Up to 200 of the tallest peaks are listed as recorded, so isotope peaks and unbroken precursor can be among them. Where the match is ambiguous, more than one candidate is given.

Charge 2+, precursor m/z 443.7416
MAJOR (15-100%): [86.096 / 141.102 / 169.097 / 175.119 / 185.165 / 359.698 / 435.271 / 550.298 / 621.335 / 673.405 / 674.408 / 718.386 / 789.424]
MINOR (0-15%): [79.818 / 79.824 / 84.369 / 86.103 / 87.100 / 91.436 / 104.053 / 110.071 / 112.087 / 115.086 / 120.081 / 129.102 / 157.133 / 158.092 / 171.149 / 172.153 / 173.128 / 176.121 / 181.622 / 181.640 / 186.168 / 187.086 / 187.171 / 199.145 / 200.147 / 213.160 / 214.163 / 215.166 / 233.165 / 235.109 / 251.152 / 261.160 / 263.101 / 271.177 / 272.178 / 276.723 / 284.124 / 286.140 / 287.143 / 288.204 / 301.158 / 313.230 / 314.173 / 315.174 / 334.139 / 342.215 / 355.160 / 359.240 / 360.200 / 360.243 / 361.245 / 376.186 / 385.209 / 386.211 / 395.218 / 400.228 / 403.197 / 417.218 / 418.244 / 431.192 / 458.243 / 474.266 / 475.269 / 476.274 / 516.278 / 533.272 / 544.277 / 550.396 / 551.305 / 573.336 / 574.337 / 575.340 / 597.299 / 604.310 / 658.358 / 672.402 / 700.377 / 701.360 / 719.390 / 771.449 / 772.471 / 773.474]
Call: PAPADFLR [firm]
PTMs: none
Error: -2.5 ppm
Order not fixed by the main ion series: none
Identified fragments: L/I immonium at 86.096 | L/I immonium 13C at 87.100 | R-NH3 immonium at 112.087 | F immonium at 120.081 | a2 at 141.102 | y1-NH3 at 158.092 | b2 at 169.097 | y1 at 175.119 | y1 13C at 176.121 | internal FL-CO at 233.165 | internal DF-CO at 235.109 | internal FL at 261.160 | internal DF at 263.101 | y2-NH3 at 271.177 | y2-NH3 13C at 272.178 | internal PAD at 284.124 | y2 at 288.204 | internal ADF at 334.139 | internal APAD at 355.160 | y6++ at 359.698 | y6++ 13C at 360.200 | internal DFL at 376.186 | y7-H2O++ at 386.211 | y7++ at 395.218 | y3-NH3 at 418.244 | internal PADF at 431.192 | y3 at 435.271 | y4-NH3 at 533.272 | internal PADFL at 544.277 | y4 at 550.298 | y4 13C at 551.305 | y5-NH3 at 604.310 | y5 at 621.335 | y6-H2O at 700.377 | y6-NH3 at 701.360 | y6 at 718.386 | y6 13C at 719.390 | y7 at 789.424

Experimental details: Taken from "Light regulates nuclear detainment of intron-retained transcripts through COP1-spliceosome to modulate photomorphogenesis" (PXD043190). The sample derives from Arabidopsis thaliana. Proteins were proteolysed with trypsin. Mass spectrometer Orbitrap Fusion, fragmentation HCD.